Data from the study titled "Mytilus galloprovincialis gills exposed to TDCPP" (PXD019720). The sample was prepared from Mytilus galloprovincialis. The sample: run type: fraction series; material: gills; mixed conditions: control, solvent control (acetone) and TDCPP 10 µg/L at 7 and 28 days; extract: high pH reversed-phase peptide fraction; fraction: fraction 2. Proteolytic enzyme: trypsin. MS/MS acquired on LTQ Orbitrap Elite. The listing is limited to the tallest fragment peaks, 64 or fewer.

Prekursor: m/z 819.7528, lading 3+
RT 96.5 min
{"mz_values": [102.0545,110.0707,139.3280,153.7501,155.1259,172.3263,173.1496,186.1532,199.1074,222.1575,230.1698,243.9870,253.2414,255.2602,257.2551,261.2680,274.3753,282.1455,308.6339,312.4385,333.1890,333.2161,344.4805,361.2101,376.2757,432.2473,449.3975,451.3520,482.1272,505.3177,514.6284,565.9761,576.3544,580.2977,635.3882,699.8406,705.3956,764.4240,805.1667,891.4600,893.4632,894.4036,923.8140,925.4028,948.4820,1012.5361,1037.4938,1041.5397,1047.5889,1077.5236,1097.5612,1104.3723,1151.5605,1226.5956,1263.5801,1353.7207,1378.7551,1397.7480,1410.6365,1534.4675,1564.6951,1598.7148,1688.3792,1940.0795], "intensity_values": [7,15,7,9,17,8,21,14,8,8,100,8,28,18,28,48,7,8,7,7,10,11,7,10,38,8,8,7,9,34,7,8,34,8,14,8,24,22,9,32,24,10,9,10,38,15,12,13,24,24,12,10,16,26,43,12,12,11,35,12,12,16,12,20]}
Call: (+229.16)-MAK(+229.16)EEFGEEGGEEAEK(+229.16)
ID confidence: near certain
Other contenders: nothing close
Elemental formula: C97[13C]12H172N21[15N]3O37S
Calculated mass: 2456.2350 Da
Share of listed intensity explained: 39%
Bonds covered: 11 of 15
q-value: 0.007
Termini: one end was not made by the enzyme
Labelled peaks: cleaved tag = 230.1698, y10+ = 1263.5801, y7+ = 948.4820, y1+ = 376.2757, y3+ = 576.3544, y2+ = 505.3177, y6+ = 891.4600, b5+ = 1047.5889, y8+ = 1077.5236, y4+ = 705.3956, a1+ = 333.2161, b1+ = 361.2101, b2+ = 432.2473, immonium E = 102.0545